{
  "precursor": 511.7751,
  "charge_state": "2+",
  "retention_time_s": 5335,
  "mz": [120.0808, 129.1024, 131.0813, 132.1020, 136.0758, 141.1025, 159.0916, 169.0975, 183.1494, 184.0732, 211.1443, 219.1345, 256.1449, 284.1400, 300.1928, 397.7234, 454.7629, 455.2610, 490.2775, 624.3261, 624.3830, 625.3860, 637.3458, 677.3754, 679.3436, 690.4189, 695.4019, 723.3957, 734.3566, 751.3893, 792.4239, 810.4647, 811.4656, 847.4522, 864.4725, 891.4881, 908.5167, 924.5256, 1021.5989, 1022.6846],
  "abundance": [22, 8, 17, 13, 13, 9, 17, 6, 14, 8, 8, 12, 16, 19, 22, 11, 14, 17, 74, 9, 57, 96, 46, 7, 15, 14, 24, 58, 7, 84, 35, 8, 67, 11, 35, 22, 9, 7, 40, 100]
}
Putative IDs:
#1 SALNFPFAR | 99%
PTMs: none
Elemental formula: C48H71N13O12
Calculated monoisotopic mass: 1021.5345 Da
Precursor mass error: +1.1 ppm
Source protein: Microtubule-associated serine/threonine-protein kinase 3 (MAST3, O60307)
Protein positions: 69-77
Protein's organism: Homo sapiens
Residues the ladder does not order: S1-A2, P6-R9
Assigned peaks: 751.39 (y6); 490.28 (y4); 637.35 (y5); 864.47 (y7); 120.08 (imm F); 131.08 (a2); 847.45 (y7-NH3); 734.36 (y6-NH3)

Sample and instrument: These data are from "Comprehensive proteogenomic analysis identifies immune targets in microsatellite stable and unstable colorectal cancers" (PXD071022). Species of origin: Homo sapiens. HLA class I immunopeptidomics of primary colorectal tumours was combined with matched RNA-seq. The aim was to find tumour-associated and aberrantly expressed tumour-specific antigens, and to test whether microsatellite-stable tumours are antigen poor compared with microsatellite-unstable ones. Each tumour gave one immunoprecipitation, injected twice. Sample conditions: material: primary tumor tissue (colon); clinical group: colorectal adenocarcinoma; extract: HLA class I peptides (W6/32 immunoprecipitation). Prep note: protease digestion skipped. What were the spectra measured on? Orbitrap Ascend.